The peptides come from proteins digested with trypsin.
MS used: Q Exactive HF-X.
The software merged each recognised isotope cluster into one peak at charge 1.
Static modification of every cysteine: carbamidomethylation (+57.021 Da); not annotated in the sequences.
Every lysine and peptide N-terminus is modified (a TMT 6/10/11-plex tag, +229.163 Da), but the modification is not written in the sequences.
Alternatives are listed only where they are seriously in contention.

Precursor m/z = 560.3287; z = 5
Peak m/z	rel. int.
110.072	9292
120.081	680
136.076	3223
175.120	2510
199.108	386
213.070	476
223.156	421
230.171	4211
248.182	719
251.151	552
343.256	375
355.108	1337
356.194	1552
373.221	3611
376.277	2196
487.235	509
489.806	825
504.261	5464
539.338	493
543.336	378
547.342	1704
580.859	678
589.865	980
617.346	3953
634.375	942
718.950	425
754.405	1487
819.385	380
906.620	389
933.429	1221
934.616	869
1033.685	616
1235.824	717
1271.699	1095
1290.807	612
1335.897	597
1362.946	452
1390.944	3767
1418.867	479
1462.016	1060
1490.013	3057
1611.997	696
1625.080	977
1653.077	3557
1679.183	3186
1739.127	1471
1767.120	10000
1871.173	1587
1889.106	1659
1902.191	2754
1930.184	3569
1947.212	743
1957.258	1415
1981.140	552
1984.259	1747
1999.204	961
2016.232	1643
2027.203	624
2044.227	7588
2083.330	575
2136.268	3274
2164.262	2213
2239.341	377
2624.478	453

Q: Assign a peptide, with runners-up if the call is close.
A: IKSFVKVYNYNHLMPTR (prob. 0.99)

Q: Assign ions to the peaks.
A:
  110.072 Imm-H
  120.081 Imm-F
  136.076 Imm-Y
  175.120 y1
  199.108 internal-PT
  223.156 internal-HL-CO
  230.171 whole tag
  251.151 internal-HL
  343.256 b1
  356.194 y3-NH3
  373.221 y3
  487.235 y4-NH3
  504.261 y4
  617.346 y5
  754.405 y6
  906.620 a4
  934.616 b4
  1033.685 b5
  1362.946 a6
  1390.944 b6
  1462.016 a7
  1490.013 b7
  1625.080 a8
  1653.077 b8
  1739.127 a9
  1767.120 b9
  1902.191 a10
  1930.184 b10
  2016.232 a11
  2027.203 b11-NH3
  2044.227 b11
  2164.262 b12-NH3

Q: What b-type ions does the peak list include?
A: b1, b4, b5, b6, b7, b8, b9, b10 and b11.

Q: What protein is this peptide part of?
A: Large ribosomal subunit protein eL27 (RPL27, P61353), residues 68 to 84.

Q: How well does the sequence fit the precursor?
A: Calc. m/z 560.3289, error -0.4 ppm.